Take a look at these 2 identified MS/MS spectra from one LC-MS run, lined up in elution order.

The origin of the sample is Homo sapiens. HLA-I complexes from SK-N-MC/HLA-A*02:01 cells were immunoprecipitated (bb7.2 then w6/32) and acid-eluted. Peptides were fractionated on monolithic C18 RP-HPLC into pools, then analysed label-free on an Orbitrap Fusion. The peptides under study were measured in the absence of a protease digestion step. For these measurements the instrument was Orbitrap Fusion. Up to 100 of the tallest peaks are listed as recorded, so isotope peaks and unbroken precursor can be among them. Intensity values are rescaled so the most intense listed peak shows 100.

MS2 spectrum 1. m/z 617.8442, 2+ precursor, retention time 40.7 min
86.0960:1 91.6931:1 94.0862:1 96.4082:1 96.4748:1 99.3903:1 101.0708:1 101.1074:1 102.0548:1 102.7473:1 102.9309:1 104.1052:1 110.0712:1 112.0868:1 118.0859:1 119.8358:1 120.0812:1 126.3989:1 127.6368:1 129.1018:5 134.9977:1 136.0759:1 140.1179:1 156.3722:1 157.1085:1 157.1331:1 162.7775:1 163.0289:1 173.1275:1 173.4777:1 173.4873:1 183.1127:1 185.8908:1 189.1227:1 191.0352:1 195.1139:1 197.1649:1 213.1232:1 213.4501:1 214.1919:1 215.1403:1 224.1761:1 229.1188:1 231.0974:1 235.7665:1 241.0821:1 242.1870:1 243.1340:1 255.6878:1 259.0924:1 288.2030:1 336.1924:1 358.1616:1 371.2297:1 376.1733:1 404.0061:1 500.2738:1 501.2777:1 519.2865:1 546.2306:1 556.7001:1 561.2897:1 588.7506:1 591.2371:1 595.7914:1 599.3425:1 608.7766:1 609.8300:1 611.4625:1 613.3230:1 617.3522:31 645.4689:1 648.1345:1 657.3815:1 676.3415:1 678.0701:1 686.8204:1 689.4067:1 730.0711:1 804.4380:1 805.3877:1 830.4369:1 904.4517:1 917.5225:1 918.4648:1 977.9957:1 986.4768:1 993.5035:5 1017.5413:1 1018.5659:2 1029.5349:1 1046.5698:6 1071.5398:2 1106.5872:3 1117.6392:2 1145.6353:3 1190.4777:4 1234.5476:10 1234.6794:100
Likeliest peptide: KLYQRDLEVA - high
Error: +1.7 ppm | Precursor neutral mass: 1233.674 Da
Annotated peaks:
p	1234.6794
b8	1046.5698
y8	993.5035
y9	1106.5872
b9	1145.6353
a8	1018.5659
a9	1117.6392
b2	242.1870
imm. L/I	86.0960
b7	917.5225
b8-NH3	1029.5349
y7	830.4369
b2-H2O	224.1761
b6	804.4380
y2	189.1227
imm. Y	136.0759
a1	101.1074
b5	689.4067
imm. E	102.0548
a2	214.1919
imm. R-NH3	112.0868
imm. Q	101.0708

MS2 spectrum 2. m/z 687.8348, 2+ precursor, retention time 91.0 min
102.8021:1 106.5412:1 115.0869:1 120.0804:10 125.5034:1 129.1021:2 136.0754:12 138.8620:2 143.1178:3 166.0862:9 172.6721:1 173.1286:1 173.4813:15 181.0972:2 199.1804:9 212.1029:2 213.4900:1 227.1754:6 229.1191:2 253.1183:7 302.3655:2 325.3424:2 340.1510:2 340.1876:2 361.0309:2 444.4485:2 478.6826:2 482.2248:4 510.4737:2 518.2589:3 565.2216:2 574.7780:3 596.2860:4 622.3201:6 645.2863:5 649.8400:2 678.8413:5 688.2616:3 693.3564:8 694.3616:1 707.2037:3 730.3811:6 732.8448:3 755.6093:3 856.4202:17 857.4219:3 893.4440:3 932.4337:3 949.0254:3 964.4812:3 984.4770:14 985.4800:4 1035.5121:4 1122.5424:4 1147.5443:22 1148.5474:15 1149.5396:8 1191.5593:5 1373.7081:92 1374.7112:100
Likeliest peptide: AVYGPELYAASSF - very high
Error: +3.4 ppm | Precursor neutral mass: 1373.655 Da
Annotated peaks:
y9	984.4770
imm. Y	136.0754
imm. F	120.0804
y1	166.0862
y2	253.1183
b7	730.3811
y6	645.2863
b12-H2O	1191.5593
b10	1035.5121
y9+i	985.4800
y5	482.2248
b11	1122.5424
a2	143.1178
b8	893.4440
b9	964.4812
y3	340.1510
internal PEL	340.1876